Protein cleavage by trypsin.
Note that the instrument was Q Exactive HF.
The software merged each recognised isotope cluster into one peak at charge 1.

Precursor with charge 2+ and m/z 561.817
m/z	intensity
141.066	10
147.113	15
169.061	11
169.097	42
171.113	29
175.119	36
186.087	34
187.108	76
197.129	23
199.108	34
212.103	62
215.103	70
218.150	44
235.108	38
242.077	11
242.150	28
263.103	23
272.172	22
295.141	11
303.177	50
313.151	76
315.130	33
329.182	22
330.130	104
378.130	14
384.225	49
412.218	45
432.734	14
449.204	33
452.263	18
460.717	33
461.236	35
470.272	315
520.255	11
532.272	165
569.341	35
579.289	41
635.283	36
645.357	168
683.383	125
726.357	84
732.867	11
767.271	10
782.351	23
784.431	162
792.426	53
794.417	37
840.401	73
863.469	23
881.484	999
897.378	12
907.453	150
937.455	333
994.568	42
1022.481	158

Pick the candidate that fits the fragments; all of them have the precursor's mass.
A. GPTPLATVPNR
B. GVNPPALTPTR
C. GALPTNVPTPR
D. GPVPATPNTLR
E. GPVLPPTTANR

GALPTNVPTPR (C). The b and y ions that match come to 2 for A, 1 for B, 9 for C, 1 for D and 1 for E.

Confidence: 0.99
Peak annotations: 881.484: y8, 470.272: y4, 784.431: y7, 683.383: y6, 313.151: internal PTN, 412.218: internal PTNV, 994.568: y9, 175.119: y1, 569.341: y5, 199.108: internal PT, 171.113: internal PT-CO, 242.150: b3, 197.129: internal VP, 863.469: y8-H2O, 272.172: y2, 452.263: y4-H2O, 432.734: y8-NH3++, 295.141: internal PTN-H2O